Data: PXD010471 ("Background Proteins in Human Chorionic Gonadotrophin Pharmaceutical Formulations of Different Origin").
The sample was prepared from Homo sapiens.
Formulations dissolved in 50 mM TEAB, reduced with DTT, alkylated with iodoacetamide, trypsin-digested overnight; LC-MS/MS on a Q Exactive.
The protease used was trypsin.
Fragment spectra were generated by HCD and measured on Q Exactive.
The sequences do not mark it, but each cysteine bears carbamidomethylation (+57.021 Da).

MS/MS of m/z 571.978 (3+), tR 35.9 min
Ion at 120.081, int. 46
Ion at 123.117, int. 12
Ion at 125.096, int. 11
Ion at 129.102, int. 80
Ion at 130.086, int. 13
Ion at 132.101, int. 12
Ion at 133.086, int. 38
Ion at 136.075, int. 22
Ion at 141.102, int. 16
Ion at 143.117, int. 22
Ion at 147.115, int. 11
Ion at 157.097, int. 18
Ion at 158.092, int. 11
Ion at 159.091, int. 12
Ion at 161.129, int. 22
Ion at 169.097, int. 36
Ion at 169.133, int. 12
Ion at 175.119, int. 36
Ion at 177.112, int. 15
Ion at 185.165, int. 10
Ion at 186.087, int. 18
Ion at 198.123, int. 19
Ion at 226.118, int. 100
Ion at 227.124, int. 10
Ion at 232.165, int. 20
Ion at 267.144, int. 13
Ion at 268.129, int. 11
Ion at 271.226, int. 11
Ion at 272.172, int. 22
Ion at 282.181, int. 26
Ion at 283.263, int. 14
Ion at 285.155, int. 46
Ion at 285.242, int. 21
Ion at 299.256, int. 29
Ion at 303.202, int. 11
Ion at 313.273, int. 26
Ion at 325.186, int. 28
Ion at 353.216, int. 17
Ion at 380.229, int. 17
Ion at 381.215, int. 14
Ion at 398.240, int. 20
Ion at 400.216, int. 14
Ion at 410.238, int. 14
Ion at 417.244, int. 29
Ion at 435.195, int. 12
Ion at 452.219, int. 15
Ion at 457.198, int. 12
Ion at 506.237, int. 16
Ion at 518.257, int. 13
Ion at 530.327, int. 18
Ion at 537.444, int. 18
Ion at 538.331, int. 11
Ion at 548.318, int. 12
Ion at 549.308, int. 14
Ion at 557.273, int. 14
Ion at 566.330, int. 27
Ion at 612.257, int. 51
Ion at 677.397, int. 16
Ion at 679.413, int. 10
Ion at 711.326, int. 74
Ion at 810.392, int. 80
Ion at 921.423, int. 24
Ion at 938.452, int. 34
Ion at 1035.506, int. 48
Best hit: QGVLPALPQVVCNYR (prob. 99%)
PTMs: only the fixed ones
Peptide ends: one end was not made by the enzyme
Order not fixed by the main ion series: Q1-G2, P5-A6, N13-Y14
Annotation:
Ion at 120.081, int. 46 "unassigned"
Ion at 123.117, int. 12 "unassigned"
Ion at 125.096, int. 11 "unassigned"
Ion at 129.102, int. 80 "internal GV-CO"
Ion at 130.086, int. 13 "unassigned"
Ion at 132.101, int. 12 "unassigned"
Ion at 133.086, int. 38 "unassigned"
Ion at 136.075, int. 22 "immonium Y"
Ion at 141.102, int. 16 "internal PA-CO"
Ion at 143.117, int. 22 "unassigned"
Ion at 147.115, int. 11 "unassigned"
Ion at 157.097, int. 18 "internal GV"
Ion at 158.092, int. 11 "a2"
Ion at 159.091, int. 12 "unassigned"
Ion at 161.129, int. 22 "unassigned"
Ion at 169.097, int. 36 "internal PA"
Ion at 169.133, int. 12 "unassigned"
Ion at 175.119, int. 36 "y1"
Ion at 177.112, int. 15 "unassigned"
Ion at 185.165, int. 10 "unassigned"
Ion at 186.087, int. 18 "b2"
Ion at 198.123, int. 19 "internal PQ-CO"
Ion at 226.118, int. 100 "internal PQ"
Ion at 227.124, int. 10 "internal PQ isotope"
Ion at 232.165, int. 20 "unassigned"
Ion at 267.144, int. 13 "b3-H2O"
Ion at 268.129, int. 11 "b3-NH3"
Ion at 271.226, int. 11 "unassigned"
Ion at 272.172, int. 22 "unassigned"
Ion at 282.181, int. 26 "internal LPA"
Ion at 283.263, int. 14 "unassigned"
Ion at 285.155, int. 46 "b3"
Ion at 285.242, int. 21 "unassigned"
Ion at 299.256, int. 29 "unassigned"
Ion at 303.202, int. 11 "unassigned"
Ion at 313.273, int. 26 "unassigned"
Ion at 325.186, int. 28 "internal PQV"
Ion at 353.216, int. 17 "unassigned"
Ion at 380.229, int. 17 "b4-H2O"
Ion at 381.215, int. 14 "b4-NH3"
Ion at 398.240, int. 20 "b4"
Ion at 400.216, int. 14 "unassigned"
Ion at 410.238, int. 14 "internal ALPQ"
Ion at 417.244, int. 29 "unassigned"
Ion at 435.195, int. 12 "y3-NH3"
Ion at 452.219, int. 15 "y3"
Ion at 457.198, int. 12 "unassigned"
Ion at 506.237, int. 16 "unassigned"
Ion at 518.257, int. 13 "y8^2"
Ion at 530.327, int. 18 "unassigned"
Ion at 537.444, int. 18 "unassigned"
Ion at 538.331, int. 11 "a6"
Ion at 548.318, int. 12 "b6-H2O"
Ion at 549.308, int. 14 "b6-NH3"
Ion at 557.273, int. 14 "unassigned"
Ion at 566.330, int. 27 "b6"
Ion at 612.257, int. 51 "y4"
Ion at 677.397, int. 16 "unassigned"
Ion at 679.413, int. 10 "b7"
Ion at 711.326, int. 74 "y5"
Ion at 810.392, int. 80 "y6"
Ion at 921.423, int. 24 "y7-NH3"
Ion at 938.452, int. 34 "y7"
Ion at 1035.506, int. 48 "y8"